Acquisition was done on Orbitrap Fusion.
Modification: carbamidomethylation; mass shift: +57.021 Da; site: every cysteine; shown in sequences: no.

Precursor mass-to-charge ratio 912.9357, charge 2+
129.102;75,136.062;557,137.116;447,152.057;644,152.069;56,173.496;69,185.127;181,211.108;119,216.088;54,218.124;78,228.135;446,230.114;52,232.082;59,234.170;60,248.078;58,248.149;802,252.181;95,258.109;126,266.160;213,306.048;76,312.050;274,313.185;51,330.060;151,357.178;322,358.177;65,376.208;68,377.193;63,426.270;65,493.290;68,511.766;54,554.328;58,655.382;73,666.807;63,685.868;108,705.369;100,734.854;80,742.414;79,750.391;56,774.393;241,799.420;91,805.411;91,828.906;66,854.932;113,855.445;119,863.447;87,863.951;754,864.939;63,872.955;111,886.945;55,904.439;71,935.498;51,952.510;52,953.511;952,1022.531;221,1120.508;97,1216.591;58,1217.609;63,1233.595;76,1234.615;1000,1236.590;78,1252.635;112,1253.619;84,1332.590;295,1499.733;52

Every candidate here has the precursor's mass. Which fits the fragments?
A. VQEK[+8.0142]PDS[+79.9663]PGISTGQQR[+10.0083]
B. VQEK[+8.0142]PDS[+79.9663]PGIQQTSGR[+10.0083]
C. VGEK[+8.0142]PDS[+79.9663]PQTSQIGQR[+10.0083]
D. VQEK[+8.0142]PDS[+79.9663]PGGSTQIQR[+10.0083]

Final answer: D, VQEK[+8.0142]PDS[+79.9663]PGGSTQIQR[+10.0083].

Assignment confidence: near certain
Assignments: y1 = 185.127, b2-NH3 = 211.108, b2 = 228.135, int(TQ) = 230.114, int(K[+8.0142]P) = 234.170, int(EK[+8.0142]-H2O) = 248.149, int(QE) = 258.109, int(EK[+8.0142]) = 266.160, y2 = 313.185, b3 = 357.178, b3 M+1 = 358.177, y3 = 426.270, b4 = 493.290, y10-H3PO4++ = 511.766, y4 = 554.328, y5 = 655.382, y12++ = 666.807, y13-H3PO4++ = 685.868, b6 = 705.369, y13++ = 734.854, y6 = 742.414, y14-H3PO4++ = 750.391, b7-H3PO4 = 774.393, y7 = 799.420, p-H3PO4++ = 863.951, p-NH3++ = 904.439, y9-H2O = 935.498, y9 = 953.511, y10-H3PO4 = 1022.531, y10 = 1120.508, y12-H3PO4 = 1234.615, y12 = 1332.590, y14-H3PO4 = 1499.733